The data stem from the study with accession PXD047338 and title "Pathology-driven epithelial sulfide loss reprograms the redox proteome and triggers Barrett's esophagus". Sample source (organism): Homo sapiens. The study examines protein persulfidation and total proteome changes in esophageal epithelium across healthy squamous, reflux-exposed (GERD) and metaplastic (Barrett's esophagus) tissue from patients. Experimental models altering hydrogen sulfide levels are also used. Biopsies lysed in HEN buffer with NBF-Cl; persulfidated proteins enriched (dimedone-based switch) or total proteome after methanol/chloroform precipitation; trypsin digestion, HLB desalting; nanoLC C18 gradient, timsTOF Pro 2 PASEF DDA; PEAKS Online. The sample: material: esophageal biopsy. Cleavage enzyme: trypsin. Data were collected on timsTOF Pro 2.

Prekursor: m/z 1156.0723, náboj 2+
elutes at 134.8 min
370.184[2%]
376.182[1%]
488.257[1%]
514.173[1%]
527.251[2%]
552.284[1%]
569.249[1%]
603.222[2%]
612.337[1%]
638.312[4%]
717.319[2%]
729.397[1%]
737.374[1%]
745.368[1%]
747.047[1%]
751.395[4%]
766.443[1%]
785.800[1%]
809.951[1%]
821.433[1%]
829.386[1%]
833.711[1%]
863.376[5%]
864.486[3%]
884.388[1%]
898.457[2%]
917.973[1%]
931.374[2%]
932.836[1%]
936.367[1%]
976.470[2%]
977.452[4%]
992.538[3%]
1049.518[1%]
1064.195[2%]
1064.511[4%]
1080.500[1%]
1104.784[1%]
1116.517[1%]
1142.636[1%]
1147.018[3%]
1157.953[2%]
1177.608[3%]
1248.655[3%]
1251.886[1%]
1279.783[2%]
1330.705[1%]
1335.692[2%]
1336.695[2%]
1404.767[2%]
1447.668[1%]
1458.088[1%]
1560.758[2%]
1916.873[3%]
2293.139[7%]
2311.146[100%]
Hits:
#1 LTADDEAFLSANAGAILSQFEK (prob. 90%)
Mods: none
Elemental formula: C102H159N25O36
Calculated mass: 2310.1380 Da
Mass error: -3.4 ppm
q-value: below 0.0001
Protein match: Protein LZIC (LZIC, Q8WZA0)
Residues: 145-166
Neutral mass: 2310.130 Da
Residues the ladder does not order: L1-D5, E6-F8, N12-A13, G14-A15, S18-K22
Marked peaks:
638.312: y(5)
751.395: y(6)
863.376: b(8)
864.486: y(7)
898.457: y(17) 2+
976.470: b(9)
992.538: y(9)
1116.517: b(11)-H2O
1177.608: y(11)
1248.655: y(12)
1335.692: y(13)
1336.695: y(13) isotope
1447.668: b(15)
1560.758: b(16)
2311.146: p